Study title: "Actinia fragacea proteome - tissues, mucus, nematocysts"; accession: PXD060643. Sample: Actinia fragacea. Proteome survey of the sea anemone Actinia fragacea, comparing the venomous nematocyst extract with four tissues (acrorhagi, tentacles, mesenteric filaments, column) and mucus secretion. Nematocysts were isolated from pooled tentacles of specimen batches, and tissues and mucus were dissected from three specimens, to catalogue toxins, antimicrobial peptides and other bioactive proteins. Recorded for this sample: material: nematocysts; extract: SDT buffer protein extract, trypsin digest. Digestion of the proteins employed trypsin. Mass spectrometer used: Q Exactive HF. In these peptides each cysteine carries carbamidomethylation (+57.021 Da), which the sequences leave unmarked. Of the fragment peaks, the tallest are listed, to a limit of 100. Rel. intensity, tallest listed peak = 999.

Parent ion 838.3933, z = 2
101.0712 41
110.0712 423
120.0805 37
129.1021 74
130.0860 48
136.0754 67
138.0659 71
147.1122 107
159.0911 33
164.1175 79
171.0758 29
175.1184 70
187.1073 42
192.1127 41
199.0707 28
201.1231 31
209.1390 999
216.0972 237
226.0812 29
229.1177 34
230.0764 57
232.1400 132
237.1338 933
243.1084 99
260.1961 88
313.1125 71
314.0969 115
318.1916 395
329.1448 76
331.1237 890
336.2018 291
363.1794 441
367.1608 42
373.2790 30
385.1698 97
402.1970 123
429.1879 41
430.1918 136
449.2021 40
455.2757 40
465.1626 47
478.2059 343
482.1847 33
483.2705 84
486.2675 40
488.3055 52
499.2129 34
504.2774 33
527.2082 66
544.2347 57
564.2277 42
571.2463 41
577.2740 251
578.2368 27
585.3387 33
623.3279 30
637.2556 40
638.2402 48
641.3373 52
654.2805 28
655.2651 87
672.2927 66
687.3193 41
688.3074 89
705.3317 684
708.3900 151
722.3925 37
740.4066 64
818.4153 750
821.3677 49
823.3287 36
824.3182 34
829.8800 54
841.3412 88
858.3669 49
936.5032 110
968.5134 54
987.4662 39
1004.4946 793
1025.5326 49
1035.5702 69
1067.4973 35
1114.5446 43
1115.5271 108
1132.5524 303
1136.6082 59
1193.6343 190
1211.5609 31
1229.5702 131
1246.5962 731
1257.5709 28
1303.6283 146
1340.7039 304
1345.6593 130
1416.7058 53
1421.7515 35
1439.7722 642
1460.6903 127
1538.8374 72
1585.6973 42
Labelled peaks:
175.1184 y1 +R
232.1400 y2 +G
363.1794 y3 +M
478.2059 y4 +D
577.2740 y5 +V
705.3317 y6 +Q
818.4153 y7 +I
1004.4946 y8 +W
1132.5524 y9 +Q
1246.5962 y10 +N
1345.6593 y11 +V
1460.6903 y12 +D
216.0972 b2 +TN
331.1237 b3 +D
430.1918 b4 +V
544.2347 b5 +N
672.2927 b6 +Q
858.3669 b7 +W
687.3193 y6-H2O
688.3074 y6-NH3
987.4662 y8-NH3
1114.5446 y9-H2O
1115.5271 y9-NH3
1229.5702 y10-NH3
199.0707 b2-NH3
313.1125 b3-H2O
314.0969 b3-NH3
527.2082 b5-NH3
654.2805 b6-H2O
655.2651 b6-NH3
841.3412 b7-NH3
402.1970 a4
829.8800 parent-NH3++
230.0764 int. ND
243.1084 int. NQ
329.1448 int. NDV
429.1879 int. NQW
101.0712 imm Q
159.0911 imm W
Possible peptides: {"TNDVNQWIQVDMGR": "99%"}
Modifications: none
Mass error: -3.8 ppm
Bond coverage: 12 of 13
Precursor neutral mass: 1674.772 Da